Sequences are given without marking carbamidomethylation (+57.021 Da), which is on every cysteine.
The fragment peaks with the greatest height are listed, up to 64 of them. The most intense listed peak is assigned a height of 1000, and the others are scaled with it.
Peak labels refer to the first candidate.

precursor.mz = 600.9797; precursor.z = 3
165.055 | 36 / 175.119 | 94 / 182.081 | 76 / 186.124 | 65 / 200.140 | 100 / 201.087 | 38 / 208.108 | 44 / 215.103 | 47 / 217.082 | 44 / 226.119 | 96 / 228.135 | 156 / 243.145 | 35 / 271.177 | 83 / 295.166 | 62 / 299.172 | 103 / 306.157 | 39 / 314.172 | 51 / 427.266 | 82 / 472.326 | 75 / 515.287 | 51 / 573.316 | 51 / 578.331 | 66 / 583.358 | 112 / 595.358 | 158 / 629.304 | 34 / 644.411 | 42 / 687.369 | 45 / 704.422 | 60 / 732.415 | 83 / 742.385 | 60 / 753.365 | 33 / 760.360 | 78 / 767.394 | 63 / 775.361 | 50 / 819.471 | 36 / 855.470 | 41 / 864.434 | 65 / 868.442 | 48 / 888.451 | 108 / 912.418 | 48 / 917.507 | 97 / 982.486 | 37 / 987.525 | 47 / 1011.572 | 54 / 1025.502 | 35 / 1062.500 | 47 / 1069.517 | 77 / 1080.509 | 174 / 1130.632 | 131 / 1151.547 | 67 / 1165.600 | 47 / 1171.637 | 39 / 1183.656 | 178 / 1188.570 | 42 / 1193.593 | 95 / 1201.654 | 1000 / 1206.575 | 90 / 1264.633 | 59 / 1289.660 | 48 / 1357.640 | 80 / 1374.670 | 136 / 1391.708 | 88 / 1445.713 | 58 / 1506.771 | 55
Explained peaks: 595.358 b6, 1374.670 y13, 299.172 int NLA, 226.119 b2-NH3, 1206.575 y11, 732.415 b7, 427.266 b4, 1357.640 y13-NH3, 1069.517 y10, 182.081 y1, 578.331 b6-NH3, 767.394 y7, 295.166 y2, 704.422 a7, 1445.713 y14, 1506.771 b15, 868.442 y8, 687.369 b14-H2O²⁺, 1188.570 y11-H2O, 306.157 int PAH, 982.486 y9, 243.145 b2
Candidate: KNLAPAHSNTAGKTDLY
Reliability: near certain
Mods: none | Share of listed intensity explained: 29% | Organism: Caenorhabditis elegans | Order not shown by the fragments: K1-N2, P5-A6, A11-D15

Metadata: Sampled organism(s): Caenorhabditis elegans. Recorded for this sample: strain: syp-4::ha(ie29); gfp::cosa-1(meIs8); genotype: HA-tagged SYP-4, GFP-tagged COSA-1; material: meiotic nuclei from germline; time: young adult (48 hours after L1); medium: peptone-enriched nematode growth medium with E. coli OP50; treatment: bait: anti-HA antibody (SYP-4::HA); extract: anti-HA immunoprecipitation, in-gel digestion. The proteins underwent chymotrypsin digestion.